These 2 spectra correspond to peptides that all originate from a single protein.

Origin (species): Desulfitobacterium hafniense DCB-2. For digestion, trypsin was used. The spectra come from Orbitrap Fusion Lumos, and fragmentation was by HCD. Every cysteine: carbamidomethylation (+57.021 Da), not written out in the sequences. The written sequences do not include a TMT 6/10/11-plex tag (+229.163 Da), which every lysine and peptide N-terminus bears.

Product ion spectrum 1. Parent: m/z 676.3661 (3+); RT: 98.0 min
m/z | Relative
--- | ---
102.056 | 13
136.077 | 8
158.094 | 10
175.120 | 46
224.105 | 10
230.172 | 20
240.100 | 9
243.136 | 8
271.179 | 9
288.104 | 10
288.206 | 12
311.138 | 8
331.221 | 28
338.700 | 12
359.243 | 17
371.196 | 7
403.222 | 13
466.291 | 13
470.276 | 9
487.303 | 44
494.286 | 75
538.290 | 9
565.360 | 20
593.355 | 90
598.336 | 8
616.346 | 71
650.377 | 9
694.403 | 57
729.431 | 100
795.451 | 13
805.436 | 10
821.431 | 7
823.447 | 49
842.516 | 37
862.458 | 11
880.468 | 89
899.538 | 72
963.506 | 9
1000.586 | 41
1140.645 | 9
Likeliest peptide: TYVTEGM(ox)TGLLEQALR (very strong, 99%)
What each peak is: {"175.120": "y1", "288.206": "y2", "359.243": "y3", "487.303": "y4", "616.346": "y5", "729.431": "y6", "842.516": "y7", "899.538": "y8", "1000.586": "y9", "331.221": "b1", "494.286": "b2", "593.355": "b3", "694.403": "b4", "823.447": "b5", "880.468": "b6", "158.094": "y1-NH3", "271.179": "y2-NH3", "470.276": "y4-NH3", "598.336": "y5-H2O", "1140.645": "y11-CH4SO", "805.436": "b5-H2O", "862.458": "b6-H2O", "963.506": "b7-CH4SO", "466.291": "a2", "565.360": "a3", "795.451": "a5", "243.136": "int(LE)", "371.196": "int(LEQ)", "102.056": "immonium E", "136.077": "immonium Y", "230.172": "whole tag"}

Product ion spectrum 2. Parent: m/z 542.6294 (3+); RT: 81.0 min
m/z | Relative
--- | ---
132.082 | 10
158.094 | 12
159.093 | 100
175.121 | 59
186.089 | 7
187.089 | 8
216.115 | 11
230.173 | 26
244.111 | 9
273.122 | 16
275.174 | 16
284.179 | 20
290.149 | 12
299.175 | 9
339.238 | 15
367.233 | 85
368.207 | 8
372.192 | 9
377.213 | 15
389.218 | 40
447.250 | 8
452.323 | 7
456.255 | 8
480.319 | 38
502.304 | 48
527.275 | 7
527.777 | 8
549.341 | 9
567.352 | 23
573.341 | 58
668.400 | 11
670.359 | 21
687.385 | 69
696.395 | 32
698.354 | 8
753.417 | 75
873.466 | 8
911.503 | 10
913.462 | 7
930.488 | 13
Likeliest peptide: HLSEGWNALVDR (very strong, 99%)
What each peak is: {"175.121": "y1", "290.149": "y2", "389.218": "y3", "502.304": "y4", "573.341": "y5", "687.385": "y6", "873.466": "y7", "930.488": "y8", "367.233": "b1", "480.319": "b2", "567.352": "b3", "284.179": "b3++", "696.395": "b4", "753.417": "b5", "377.213": "b5++", "527.275": "b7++", "158.094": "y1-NH3", "273.122": "y2-NH3", "372.192": "y3-NH3", "670.359": "y6-NH3", "913.462": "y8-NH3", "549.341": "b3-H2O", "275.174": "b3-H2O++", "368.207": "b5-H2O++", "339.238": "a1", "452.323": "a2", "668.400": "a4", "186.089": "int(NA)", "216.115": "int(GW-CO)", "244.111": "int(GW)", "299.175": "int(NAL)", "159.093": "immonium W", "230.173": "whole tag", "527.777": "b7++ M+1"}

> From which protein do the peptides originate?
Swt1-like HEPN domain-containing protein (Dhaf_0639, B8FV58).

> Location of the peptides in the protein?
TYVTEGMTGLLEQALR (232-247), HLSEGWNALVDR (589-600).

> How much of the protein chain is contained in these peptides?
2% of the protein: 28 of 1137 residues.